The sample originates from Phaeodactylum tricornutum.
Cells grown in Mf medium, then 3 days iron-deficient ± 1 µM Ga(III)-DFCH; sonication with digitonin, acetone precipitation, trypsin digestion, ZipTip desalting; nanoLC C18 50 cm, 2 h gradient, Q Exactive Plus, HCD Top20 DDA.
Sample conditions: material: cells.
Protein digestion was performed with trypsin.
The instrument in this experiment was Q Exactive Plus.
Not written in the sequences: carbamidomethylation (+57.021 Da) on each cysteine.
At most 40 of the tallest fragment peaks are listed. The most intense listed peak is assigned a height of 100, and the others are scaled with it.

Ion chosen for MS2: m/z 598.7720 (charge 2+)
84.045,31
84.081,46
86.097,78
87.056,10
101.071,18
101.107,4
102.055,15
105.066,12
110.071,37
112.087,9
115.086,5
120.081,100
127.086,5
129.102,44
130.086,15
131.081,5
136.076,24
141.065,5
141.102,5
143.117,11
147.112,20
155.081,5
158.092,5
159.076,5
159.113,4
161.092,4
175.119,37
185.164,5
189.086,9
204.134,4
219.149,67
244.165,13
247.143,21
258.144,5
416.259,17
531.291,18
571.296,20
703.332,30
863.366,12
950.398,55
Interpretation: FVSCGDDAAVR
Reliability: 0.99
Next best: nothing close
Modifications: only the fixed ones
Mass error: +0.2 ppm
Bonds covered: 6 of 10
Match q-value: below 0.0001
Protein: WD40 repeat-like protein (PTTT1_LOCUS49870, A0A8J9TYG5)
Protein positions: 213-223
Organism: Phaeodactylum tricornutum
Fragment matches: [(175.119, "y1"), (416.259, "y4"), (531.291, "y5"), (703.332, "y7"), (863.366, "y8"), (950.398, "y9"), (247.143, "b2"), (158.092, "y1-NH3"), (219.149, "a2"), (112.087, "immonium R-NH3"), (120.081, "immonium F")]